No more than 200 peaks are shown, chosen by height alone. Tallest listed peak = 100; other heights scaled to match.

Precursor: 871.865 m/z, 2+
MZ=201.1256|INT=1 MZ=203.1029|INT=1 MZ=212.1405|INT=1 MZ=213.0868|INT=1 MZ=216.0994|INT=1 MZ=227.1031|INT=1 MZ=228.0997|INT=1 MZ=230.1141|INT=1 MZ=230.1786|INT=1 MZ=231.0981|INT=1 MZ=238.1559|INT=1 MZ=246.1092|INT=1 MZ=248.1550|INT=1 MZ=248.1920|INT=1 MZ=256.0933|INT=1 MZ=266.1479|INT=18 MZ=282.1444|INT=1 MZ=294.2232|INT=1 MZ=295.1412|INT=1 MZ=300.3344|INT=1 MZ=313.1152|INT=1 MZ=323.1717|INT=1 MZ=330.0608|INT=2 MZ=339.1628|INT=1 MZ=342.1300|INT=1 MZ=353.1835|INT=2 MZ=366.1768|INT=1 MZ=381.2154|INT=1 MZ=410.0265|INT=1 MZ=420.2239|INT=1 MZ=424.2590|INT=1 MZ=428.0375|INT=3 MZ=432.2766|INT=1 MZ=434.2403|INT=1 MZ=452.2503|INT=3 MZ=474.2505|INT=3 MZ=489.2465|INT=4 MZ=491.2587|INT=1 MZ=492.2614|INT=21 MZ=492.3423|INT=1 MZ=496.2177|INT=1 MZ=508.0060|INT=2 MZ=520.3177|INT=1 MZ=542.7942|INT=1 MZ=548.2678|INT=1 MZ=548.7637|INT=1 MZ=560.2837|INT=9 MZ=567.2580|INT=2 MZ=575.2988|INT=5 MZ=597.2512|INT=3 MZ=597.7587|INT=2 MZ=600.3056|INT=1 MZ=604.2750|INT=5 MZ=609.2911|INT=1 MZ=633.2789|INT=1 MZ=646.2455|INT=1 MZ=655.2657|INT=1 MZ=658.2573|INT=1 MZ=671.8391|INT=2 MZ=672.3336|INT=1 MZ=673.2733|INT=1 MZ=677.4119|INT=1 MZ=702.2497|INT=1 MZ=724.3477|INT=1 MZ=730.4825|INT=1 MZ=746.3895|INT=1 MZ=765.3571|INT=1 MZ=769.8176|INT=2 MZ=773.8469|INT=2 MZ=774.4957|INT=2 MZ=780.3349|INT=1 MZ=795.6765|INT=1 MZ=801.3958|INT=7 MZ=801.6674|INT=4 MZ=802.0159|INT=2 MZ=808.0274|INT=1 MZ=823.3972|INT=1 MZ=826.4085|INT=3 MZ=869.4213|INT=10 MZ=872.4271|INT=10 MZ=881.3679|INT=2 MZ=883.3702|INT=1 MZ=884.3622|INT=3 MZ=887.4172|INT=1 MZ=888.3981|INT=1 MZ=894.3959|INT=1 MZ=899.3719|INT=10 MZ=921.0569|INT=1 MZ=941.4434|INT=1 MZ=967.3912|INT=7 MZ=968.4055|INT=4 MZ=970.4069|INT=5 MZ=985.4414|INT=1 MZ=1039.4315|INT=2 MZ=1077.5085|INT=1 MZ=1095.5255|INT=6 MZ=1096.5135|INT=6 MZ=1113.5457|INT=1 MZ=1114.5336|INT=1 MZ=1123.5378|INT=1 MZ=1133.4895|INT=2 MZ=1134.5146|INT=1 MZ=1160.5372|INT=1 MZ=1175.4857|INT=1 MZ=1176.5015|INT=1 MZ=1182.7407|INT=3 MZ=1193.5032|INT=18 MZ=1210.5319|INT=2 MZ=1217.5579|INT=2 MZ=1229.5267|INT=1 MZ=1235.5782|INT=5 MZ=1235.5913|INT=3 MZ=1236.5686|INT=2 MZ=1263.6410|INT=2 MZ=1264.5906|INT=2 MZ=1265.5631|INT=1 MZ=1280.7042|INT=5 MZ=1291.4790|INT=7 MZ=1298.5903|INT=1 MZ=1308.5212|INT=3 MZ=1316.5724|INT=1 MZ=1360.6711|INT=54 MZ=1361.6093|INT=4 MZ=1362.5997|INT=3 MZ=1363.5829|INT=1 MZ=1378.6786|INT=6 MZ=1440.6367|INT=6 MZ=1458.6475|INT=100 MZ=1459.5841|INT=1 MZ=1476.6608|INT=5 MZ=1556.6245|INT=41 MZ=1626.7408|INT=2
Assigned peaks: 492.2614: y4, 673.2733: y5 +T[Phospho], 899.3719: y7 +PE, 970.4069: y8 +A, 1291.4790: y11 +PGS[Phospho], 646.2455: y11^2, 1459.5841: y13 +PA, 1556.6245: y14 +P, 381.2154: b4, 452.2503: b5 +A, 248.1550: y2-H2O, 474.2505: y4-H2O, 575.2988: y5-H3PO4, 655.2657: y5-H2O, 801.3958: y7-H3PO4, 881.3679: y7-H2O, 1039.4315: y9-H3PO4, 1193.5032: y11-H3PO4, 597.2512: y11-H3PO4^2, 1458.6475: y14-H3PO4, 769.8176: y14-H2O^2, 266.1479: b3-H2O, 434.2403: b5-H2O, 746.3895: b9-H3PO4, 424.2590: a5, 227.1031: int. PE, 282.1444: int. SPP, 323.1717: int. PAPG, 342.1300: int. PED, 353.1835: int. SPPA, 420.2239: int. PPAPG
ID: VSPPAPGS[Phospho]APET[Phospho]PEDK[Label:2H(4)]
Probability correct: 99%
PTMs: phosphorylation on S8, phosphorylation on T12 and a SILAC label on K16; Monoisotopic mass: 1741.7151 Da; Bond coverage: 8 of 15

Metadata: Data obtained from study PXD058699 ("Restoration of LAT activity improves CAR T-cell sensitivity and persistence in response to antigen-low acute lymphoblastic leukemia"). Derived from Homo sapiens. Digestion: trypsin. Instrument = Q Exactive HF-X. Multiply charged fragments may be listed at their singly charged m/z, since the data were charge-deconvoluted.